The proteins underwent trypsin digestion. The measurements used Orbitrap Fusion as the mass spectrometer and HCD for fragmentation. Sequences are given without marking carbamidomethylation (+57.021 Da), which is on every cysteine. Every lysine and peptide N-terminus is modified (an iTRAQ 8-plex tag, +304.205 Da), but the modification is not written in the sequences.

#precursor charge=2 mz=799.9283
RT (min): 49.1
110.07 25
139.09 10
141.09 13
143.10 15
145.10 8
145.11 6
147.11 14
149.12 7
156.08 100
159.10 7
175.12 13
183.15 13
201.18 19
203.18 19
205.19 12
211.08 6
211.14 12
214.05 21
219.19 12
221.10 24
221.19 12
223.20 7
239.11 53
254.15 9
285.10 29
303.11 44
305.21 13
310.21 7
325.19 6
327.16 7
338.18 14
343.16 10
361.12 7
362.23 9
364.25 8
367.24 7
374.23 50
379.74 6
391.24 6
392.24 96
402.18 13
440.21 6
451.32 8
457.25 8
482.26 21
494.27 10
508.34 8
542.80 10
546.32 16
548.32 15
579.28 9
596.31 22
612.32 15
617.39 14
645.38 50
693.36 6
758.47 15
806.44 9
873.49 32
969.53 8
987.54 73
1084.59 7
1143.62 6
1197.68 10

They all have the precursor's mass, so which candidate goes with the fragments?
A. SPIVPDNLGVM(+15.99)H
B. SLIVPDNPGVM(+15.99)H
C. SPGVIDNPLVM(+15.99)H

C (SPGVIDNPLVM(+15.99)H). How many b and y ions does each candidate match? 5 for A, 5 for B and 12 for C.

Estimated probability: 0.99
Identified fragments: 156.08 (y_1), 303.11 (y_2), 402.18 (y_3), 612.32 (y_5), 392.24 (b_1), 546.32 (b_3), 645.38 (b_4), 758.47 (b_5), 873.49 (b_6), 987.54 (b_7), 1084.59 (b_8), 1197.68 (b_9), 239.11 (y_2-CH4SO), 285.10 (y_2-H2O), 338.18 (y_3-CH4SO), 548.32 (y_5-CH4SO), 969.53 (b_7-H2O), 364.25 (a_1), 617.39 (a_4), 183.15 (internal-PL-CO), 211.14 (internal-PL), 254.15 (internal-PGV), 310.21 (internal-PLV), 343.16 (internal-IDN), 367.24 (internal-PGVI), 440.21 (internal-IDNP), 457.25 (internal-PLVM(+15.99)), 482.26 (internal-PGVID), 596.31 (internal-PGVIDN), 110.07 (Imm-H)